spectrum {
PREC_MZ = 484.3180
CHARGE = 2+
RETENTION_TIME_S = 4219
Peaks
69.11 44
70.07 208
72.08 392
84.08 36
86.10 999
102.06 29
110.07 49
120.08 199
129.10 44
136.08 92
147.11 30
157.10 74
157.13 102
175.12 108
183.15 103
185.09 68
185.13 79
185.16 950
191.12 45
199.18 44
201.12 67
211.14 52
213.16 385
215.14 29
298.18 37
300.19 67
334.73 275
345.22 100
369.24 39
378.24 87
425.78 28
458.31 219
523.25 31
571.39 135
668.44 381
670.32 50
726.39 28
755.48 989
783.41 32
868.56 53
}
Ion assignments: {"175.12": "y(1)", "345.22": "y(3)", "458.31": "y(4)", "571.39": "y(5)", "668.44": "y(6)", "334.73": "y(6)^2", "755.48": "y(7)", "378.24": "y(7)^2", "868.56": "y(8)", "213.16": "b(2)", "300.19": "b(3)", "369.24": "y(7)-H2O^2", "425.78": "y(8)-H2O^2", "185.16": "a(2)", "157.10": "internal SP-CO", "157.13": "internal LA-CO", "183.15": "internal PI-CO", "185.09": "internal SP", "185.13": "internal LA", "201.12": "internal IS", "211.14": "internal PI", "298.18": "internal ISP", "70.07": "immonium P", "72.08": "immonium V", "86.10": "immonium L/I"}
Candidate: VISPILAVR
Confidence: secure, 99%
Modified residues: none
Calculated monoisotopic mass: 966.6226 Da
Explained intensity: 88%
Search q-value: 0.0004
Measured neutral mass: 966.621 Da
Stretches of unproven order: A7-V8

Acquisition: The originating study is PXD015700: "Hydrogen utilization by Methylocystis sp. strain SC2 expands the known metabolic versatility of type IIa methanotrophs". Sample origin: Methylocystis hydrogenophila. Recorded for this sample: strain: SC2; material: cells. Enzyme used for proteolysis: trypsin. Recorded on Q Exactive.